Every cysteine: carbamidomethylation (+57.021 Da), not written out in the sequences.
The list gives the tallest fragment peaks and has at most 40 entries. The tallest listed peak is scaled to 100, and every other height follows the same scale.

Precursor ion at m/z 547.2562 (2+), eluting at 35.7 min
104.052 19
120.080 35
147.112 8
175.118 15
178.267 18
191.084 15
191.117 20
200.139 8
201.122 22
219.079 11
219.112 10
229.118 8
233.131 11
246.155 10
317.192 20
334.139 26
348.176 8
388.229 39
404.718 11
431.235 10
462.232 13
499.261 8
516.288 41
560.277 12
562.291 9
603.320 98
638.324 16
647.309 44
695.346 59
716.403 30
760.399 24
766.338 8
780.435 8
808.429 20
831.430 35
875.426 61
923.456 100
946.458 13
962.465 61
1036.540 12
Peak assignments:
* 147.11 = y1
* 760.40 = y6
* 875.43 = y7
* 962.47 = y8
* 219.08 = b2
* 191.08 = a2
* 104.05 = immonium M
Match: MSDEEILEK
Confidence in the match: 99%
Formula: C45H76N10O19S; Calculated mass: 1092.5009 Da; Mass error: -2.8 ppm; Share of listed intensity explained: 20%; Source protein: non-specific serine/threonine protein kinase (PAK1, A0A8I5N1L2); Neutral mass: 1092.498 Da
Further peaks fit a co-eluting peptide: FADLSEAANR (2+), giving y1 175.12, b2 219.11, b3 334.14, y4 431.24, y5 560.28, y6 647.31, y9 946.46

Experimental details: Sample details: organism: Papio (baboon). The enzyme used for digestion was trypsin. Instrument used: Orbitrap Fusion Lumos. Fragmentation used: HCD.